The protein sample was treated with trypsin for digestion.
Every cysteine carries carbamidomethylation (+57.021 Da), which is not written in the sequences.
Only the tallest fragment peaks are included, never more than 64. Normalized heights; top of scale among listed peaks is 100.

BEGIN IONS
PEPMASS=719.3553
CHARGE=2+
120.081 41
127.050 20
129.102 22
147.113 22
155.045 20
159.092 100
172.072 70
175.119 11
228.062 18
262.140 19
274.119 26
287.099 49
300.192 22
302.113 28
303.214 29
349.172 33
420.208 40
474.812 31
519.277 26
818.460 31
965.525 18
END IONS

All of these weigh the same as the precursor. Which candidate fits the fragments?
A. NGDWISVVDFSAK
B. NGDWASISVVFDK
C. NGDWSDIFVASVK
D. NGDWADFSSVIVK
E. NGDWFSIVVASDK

E; NGDWFSIVVASDK.

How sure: almost certain, 99%
Matched peaks:
159.092: Imm-W
172.072: b2
287.099: b3
120.081: Imm-F
420.208: y4
349.172: y3
818.460: y8
302.113: int(DW)
519.277: y5
274.119: int(DW-CO)
147.113: y1
129.102: y1-H2O
300.192: int(SIV)
155.045: b2-NH3
262.140: y2
965.525: y9